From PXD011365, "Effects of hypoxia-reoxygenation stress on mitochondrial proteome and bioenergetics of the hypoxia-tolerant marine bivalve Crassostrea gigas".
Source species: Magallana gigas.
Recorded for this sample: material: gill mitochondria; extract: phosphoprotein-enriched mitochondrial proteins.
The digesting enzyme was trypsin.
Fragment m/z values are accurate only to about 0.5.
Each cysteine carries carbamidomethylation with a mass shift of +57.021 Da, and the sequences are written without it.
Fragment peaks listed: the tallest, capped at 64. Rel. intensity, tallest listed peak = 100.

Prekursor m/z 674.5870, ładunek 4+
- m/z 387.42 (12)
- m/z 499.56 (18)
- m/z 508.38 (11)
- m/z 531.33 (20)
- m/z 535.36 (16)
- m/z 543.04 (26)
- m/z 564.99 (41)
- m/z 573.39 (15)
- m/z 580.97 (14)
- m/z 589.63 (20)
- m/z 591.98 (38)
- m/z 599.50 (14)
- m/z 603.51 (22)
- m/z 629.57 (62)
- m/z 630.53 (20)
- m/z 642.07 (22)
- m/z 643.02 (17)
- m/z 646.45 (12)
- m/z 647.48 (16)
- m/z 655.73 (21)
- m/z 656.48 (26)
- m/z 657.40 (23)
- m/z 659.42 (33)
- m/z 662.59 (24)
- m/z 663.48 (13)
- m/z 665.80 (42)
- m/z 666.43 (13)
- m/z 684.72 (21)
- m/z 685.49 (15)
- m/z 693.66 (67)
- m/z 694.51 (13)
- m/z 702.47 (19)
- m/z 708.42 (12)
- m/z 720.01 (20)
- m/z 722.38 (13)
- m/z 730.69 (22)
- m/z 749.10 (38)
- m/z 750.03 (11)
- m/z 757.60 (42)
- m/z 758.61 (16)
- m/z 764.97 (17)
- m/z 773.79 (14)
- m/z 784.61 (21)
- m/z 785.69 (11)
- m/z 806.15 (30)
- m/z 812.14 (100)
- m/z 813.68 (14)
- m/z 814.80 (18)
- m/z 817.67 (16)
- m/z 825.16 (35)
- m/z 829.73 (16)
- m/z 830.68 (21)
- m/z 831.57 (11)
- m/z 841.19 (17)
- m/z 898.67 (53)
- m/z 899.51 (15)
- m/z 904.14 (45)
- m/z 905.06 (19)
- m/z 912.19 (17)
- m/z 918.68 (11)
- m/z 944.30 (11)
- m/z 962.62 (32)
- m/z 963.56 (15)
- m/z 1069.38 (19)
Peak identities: 531.33 [y4+], 659.42 [y5+ +Q], 564.99 [y9++], 629.57 [y10++ +E], 693.66 [y11++ +Q], 757.60 [y12++ +Q], 812.14 [y20+++], 722.38 [b6+], 1069.38 [b9+ +EFA], 535.36 [b9++], 591.98 [b10++ +L], 655.73 [b11++ +Q], 720.01 [b12++ +Q], 784.61 [b13++ +E], 898.67 [b15++ +ID], 962.62 [b16++ +K]
Interpretation: DFDESKEFALQQEIDKLQDQLR (99%)
PTMs: none | Monoisotopic mass: 2694.3137 Da | Share of listed intensity explained: 40% | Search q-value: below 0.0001 | Neutral mass: 2694.319 Da